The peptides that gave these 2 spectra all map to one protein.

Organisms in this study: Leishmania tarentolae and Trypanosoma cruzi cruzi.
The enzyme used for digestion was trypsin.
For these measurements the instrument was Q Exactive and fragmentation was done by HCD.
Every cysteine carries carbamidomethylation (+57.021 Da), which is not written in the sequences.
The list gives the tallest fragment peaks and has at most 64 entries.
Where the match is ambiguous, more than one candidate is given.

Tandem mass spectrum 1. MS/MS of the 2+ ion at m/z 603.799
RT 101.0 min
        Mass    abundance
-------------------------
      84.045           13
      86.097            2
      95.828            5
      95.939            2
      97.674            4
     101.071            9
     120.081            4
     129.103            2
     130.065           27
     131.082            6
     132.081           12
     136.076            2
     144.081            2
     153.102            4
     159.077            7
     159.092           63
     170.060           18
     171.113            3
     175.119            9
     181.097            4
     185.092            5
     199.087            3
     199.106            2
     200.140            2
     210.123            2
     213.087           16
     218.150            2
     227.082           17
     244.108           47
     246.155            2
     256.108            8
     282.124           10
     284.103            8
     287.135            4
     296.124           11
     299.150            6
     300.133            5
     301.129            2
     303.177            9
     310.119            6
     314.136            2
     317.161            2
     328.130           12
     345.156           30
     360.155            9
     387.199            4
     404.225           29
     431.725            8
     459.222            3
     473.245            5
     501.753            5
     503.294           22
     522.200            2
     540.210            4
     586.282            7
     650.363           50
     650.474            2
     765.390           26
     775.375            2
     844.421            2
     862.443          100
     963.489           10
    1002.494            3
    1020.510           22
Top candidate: WGTPDFVTGAR, confident
Annotation:
120.081	F immonium
131.082	int(GT-CO)
159.077	int(GT)
159.092	W immonium
171.113	int(TP-CO)
175.119	y(1)
181.097	int(TP-H2O)
185.092	int(PD-CO)
199.106	int(TP)
213.087	int(PD)
244.108	b(2)
246.155	y(2)
296.124	int(TPD-H2O)
303.177	y(3)
314.136	int(TPD)
317.161	a(3)
345.156	b(3)
360.155	int(PDF)
387.199	y(4)-NH3
404.225	y(4)
431.725	y(8) 2+
459.222	int(PDFV)
473.245	y(9)-H2O 2+
501.753	y(10)-H2O 2+
503.294	y(5)
650.363	y(6)
765.390	y(7)
862.443	y(8)
963.489	y(9)
1002.494	y(10)-H2O
1020.510	y(10)

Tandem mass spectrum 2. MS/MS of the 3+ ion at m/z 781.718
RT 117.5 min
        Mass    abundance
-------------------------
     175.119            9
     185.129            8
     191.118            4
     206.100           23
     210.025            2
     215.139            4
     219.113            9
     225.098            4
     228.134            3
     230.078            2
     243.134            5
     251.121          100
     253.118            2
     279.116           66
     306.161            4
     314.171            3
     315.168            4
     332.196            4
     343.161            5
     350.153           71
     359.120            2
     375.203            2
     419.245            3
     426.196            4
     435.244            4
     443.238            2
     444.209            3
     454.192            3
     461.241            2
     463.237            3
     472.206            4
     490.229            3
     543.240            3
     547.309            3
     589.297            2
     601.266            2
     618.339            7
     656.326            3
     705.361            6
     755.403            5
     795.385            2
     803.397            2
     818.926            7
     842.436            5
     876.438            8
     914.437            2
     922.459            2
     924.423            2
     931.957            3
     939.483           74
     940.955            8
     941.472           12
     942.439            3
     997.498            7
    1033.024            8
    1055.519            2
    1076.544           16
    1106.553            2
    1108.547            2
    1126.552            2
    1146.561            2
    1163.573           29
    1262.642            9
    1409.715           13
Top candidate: MFALEDGGIFVSHPSHAQIMR, confident
Annotation:
175.119	y(1)
185.129	int(AL)
191.118	int(FA-CO)
215.139	int(LE-CO)
219.113	int(FA)
225.098	int(SH)
228.134	int(GGI)
230.078	int(DGG)
243.134	int(LE)
251.121	a(2)
279.116	b(2)
306.161	y(2)
314.171	int(ALE)
332.196	int(FAL)
343.161	int(DGGI)
350.153	b(3)
359.120	int(EDGG)
375.203	int(GGIF)
419.245	y(3)
435.244	a(4)
461.241	y(8)-H2O 2+
463.237	b(4)
547.309	y(4)
618.339	y(5)
705.361	y(12) 2+
755.403	y(6)
818.926	y(15) 2+
842.436	y(7)
876.438	y(16) 2+
922.459	y(8)-NH3
931.957	y(17)-H2O 2+
939.483	y(8)
940.955	y(17) 2+
997.498	y(18) 2+
1033.024	y(19) 2+
1076.544	y(9)
1106.553	y(20) 2+
1146.561	y(10)-NH3
1163.573	y(10)
1262.642	y(11)
1409.715	y(12)

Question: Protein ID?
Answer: Uncharacterized protein (LtaPh_3634500, A0A640KUI5, Leishmania tarentolae).

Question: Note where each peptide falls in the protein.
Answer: MFALEDGGIFVSHPSHAQIMR (97-117), WGTPDFVTGAR (179-189).

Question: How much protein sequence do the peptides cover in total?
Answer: Residue count: 32 covered of 195 total (16%).